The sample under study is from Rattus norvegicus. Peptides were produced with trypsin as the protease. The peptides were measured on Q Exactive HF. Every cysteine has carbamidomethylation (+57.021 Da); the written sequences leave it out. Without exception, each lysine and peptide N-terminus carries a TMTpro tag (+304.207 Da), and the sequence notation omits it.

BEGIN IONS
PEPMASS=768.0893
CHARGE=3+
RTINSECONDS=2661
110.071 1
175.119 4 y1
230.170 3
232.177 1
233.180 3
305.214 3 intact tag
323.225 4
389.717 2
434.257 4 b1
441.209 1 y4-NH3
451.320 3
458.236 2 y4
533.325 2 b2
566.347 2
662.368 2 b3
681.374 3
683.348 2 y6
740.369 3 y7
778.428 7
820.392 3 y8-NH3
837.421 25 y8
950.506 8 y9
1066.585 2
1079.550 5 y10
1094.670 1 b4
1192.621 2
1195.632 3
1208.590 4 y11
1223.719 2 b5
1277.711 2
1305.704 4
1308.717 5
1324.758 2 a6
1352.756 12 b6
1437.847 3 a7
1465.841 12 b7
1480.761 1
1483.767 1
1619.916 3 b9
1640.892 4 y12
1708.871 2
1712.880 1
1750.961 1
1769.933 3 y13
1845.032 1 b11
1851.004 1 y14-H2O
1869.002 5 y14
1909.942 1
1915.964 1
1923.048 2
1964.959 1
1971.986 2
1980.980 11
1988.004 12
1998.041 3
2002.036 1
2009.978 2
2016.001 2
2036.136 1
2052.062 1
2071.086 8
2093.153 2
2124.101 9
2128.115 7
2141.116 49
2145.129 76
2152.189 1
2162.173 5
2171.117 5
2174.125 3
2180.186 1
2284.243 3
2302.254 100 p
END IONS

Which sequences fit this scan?
EVEKEELPGPQGPER (very high, 99%)

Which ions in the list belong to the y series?
y1, y4, y6, y7, y8, y9, y10, y11, y12, y13 and y14.

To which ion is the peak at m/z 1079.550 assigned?
The signal at m/z 1079.550 is annotated y10: the last 10 residues (ELPGPQGPER), charge 1+.

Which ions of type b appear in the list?
b1, b2, b3, b4, b5, b6, b7, b9 and b11.

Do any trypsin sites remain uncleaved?
Cleavage did not occur after K4; the total is 1.